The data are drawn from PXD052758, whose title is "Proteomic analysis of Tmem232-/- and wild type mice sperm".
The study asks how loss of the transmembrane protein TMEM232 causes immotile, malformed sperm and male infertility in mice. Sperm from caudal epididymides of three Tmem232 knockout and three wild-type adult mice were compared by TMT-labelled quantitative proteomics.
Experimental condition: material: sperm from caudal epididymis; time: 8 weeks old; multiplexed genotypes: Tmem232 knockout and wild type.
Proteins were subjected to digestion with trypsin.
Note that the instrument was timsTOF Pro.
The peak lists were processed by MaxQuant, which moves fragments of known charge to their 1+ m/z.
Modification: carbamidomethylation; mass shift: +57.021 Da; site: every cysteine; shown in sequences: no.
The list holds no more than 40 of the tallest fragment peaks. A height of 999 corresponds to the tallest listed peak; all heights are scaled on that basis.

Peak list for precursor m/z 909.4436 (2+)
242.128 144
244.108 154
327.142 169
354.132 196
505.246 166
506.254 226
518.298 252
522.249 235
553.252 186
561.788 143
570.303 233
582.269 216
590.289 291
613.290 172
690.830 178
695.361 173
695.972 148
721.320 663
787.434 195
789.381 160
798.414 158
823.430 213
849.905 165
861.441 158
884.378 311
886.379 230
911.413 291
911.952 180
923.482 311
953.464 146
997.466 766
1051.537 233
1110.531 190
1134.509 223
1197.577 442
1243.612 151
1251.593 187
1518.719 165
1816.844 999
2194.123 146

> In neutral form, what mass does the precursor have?
Subtract 1.00728 from the m/z and multiply the result by 2: 1816.873 Da.

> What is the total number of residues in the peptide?
The peptide has 15 residues.

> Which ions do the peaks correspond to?
590.289  y5
721.320  y6
884.378  y7
997.466  y8
1110.531  y9
1197.577  y10
1518.719  y13

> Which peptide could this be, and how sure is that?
{"LWTGYSLLYMEGQEK": "99%"}

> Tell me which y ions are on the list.
y5, y6, y7, y8, y9, y10 and y13.

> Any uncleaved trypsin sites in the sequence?
Zero missed sites.

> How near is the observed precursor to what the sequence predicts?
The expected m/z is 909.4426, making the error +1.1 ppm.